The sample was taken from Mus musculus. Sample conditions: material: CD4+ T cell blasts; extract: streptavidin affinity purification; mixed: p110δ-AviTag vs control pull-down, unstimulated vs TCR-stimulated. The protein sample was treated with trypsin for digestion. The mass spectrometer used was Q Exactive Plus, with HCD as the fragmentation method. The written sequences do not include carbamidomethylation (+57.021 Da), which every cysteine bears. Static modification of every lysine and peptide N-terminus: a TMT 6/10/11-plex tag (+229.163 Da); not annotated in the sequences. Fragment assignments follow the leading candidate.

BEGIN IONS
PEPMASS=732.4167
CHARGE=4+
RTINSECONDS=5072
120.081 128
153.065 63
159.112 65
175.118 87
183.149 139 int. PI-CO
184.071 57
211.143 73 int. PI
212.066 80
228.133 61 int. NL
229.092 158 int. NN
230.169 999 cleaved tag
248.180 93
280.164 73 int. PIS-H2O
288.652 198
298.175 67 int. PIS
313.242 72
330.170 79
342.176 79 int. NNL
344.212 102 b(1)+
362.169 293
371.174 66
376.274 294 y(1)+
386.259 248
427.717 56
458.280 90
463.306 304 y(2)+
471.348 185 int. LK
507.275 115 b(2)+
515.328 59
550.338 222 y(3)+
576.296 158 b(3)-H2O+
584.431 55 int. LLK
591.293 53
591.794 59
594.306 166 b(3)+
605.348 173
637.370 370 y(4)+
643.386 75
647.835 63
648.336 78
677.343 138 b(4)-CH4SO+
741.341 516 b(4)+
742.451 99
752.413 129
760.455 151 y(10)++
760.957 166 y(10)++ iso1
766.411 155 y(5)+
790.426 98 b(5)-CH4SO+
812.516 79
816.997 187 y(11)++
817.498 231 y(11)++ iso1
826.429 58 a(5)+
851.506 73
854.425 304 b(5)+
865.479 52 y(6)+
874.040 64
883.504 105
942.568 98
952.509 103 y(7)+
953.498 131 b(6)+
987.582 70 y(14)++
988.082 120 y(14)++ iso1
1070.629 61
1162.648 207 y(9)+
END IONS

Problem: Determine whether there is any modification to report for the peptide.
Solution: Yes (oxidation on M4).

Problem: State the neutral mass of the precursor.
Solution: The calculation (m/z − 1.00728) × 4 returns 2925.638 Da.

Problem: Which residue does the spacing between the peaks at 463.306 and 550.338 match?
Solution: They sit 87.032 apart, and that matches serine (S) (residue mass 87.032).

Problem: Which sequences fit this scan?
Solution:
1. NYSM[Oxidation]IVNNLLKPISVESSSK (99%)

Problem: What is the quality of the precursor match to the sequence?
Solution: Computed m/z 732.4186, giving -2.6 ppm error.